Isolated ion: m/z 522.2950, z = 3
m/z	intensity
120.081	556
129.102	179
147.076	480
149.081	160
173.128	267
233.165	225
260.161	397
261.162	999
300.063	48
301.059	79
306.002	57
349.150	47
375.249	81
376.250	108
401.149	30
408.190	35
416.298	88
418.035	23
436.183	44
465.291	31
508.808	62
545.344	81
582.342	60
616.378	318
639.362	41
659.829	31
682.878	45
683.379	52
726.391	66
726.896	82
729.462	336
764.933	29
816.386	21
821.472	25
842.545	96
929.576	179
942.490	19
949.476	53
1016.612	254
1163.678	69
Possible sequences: {"ISSNFSSIIAEKLR": "very strong, 99%"}
Error: +0.7 ppm | Intensity explained: 54% | Bond coverage: 11 of 13 | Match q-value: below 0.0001 | From protein: Mediator of RNA polymerase II transcription subunit 12 (Med12, A2AGH6) | Location: 69-82 | Organism: Mus musculus | Neutral mass: 1563.863 Da
Peaks accounted for: 416.30 y3; 545.34 y4; 616.38 y5; 729.46 y6; 842.55 y7; 929.58 y8; 465.29 y8^2+; 1016.61 y9; 508.81 y9^2+; 1163.68 y10; 582.34 y10^2+; 639.36 y11^2+; 682.88 y12^2+; 726.39 y13^2+; 173.13 a2; 260.16 a3; 349.15 internal SNF; 436.18 internal SSNF; 120.08 imm(F); 683.38 y12^2+ iso1; 726.90 y13^2+ iso1

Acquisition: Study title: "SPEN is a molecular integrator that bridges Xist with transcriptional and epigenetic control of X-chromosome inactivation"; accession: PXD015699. The sample was sourced from Mus musculus. Recorded for this sample: material: nuclear extract; extract: GFP-trap immunoprecipitate. Protein cleavage by trypsin. Tandem mass spectra were obtained on Q Exactive HF-X by means of HCD fragmentation.